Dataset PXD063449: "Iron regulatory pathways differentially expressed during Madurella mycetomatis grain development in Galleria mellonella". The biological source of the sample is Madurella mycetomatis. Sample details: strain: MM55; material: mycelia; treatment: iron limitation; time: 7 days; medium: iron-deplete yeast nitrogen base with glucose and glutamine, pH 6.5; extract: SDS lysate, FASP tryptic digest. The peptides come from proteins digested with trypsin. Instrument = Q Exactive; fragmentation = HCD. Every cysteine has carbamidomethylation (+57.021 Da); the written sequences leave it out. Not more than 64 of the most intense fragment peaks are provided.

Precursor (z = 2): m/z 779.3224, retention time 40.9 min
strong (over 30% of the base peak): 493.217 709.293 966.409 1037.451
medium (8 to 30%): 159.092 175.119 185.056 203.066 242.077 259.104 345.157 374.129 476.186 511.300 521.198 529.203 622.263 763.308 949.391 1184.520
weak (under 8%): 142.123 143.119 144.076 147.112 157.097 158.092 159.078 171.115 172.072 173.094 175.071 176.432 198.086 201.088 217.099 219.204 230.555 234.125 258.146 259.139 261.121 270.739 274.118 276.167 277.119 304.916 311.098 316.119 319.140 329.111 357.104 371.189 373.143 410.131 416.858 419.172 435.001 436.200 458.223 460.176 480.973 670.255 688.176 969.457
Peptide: DSGNFAWASEGCTR (prob. 99%)
Elemental formula: C64H92N20O24S; Calculated monoisotopic mass: 1556.6314 Da; Intensity explained: 71%; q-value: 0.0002; Protein match: 40S ribosomal protein S8 (MMYC01_200759, A0A175WGV3); Location: 50-63; Specificity: one end was not made by the enzyme; Residues whose order the peaks leave open: D1-S2, G3-N4, W7-A8
Annotation:
144.076,internal GN-CO
158.092,y1-NH3
159.078,internal AS
159.092,imm W
172.072,internal GN
175.071,a2
175.119,y1
185.056,b2-H2O
203.066,b2
242.077,b3-H2O
259.104,internal SGN
259.139,y2-NH3
276.167,y2
319.140,internal GNF
345.157,internal WAS
357.104,b4-NH3
374.129,b4
419.172,y3-NH3
436.200,y3
476.186,y4-NH3
493.217,y4
521.198,b5
622.263,y5
709.293,y6
763.308,y7-NH3
949.391,y8-NH3
966.409,y8
1037.451,y9
1184.520,y10